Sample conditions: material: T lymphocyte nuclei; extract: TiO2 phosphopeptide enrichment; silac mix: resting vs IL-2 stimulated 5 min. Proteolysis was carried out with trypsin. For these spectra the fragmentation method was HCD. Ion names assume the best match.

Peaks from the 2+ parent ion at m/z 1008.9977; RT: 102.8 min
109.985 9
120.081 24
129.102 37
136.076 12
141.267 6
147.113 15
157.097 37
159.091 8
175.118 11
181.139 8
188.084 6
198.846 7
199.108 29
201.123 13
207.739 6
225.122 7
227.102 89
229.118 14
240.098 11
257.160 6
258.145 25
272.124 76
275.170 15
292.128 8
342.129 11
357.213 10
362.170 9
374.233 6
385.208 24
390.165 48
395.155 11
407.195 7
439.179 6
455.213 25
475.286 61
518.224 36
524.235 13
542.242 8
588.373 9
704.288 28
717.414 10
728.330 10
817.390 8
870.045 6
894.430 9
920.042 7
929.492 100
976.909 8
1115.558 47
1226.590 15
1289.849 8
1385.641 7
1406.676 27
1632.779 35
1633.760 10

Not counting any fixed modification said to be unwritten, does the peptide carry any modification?
Yes, this peptide carries carbamylation on the N-terminus.

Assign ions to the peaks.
{"y1 +K": 147.113, "y2 +Q": 275.170, "y4 +SI": 475.286, "y5 +I": 588.373, "y6 +E": 717.414, "y8 +PD": 929.492, "y10 +GE": 1115.558, "y12 +YQ": 1406.676, "y14 +PE": 1632.779, "b1 +(+43.01)-I": 157.097, "b2 +D": 272.124, "b3 +L": 385.208, "y2-H2O": 257.160, "y2-NH3": 258.145, "y11-NH3": 1226.590, "a1": 129.102, "a3": 357.213, "internal-PE-CO": 199.108, "internal-IS": 201.123, "internal-PE": 227.102, "internal-DL": 229.118, "internal-YQ": 292.128, "internal-EPD": 342.129, "internal-PEY": 390.165, "internal-DLPE": 455.213, "internal-PEYQ": 518.224, "internal-PDEIS": 542.242, "internal-PEYQGE": 704.288, "imm Y": 136.076}

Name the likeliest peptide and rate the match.
(+43.01)-IDLPEYQGEPDEISIQK (0.90)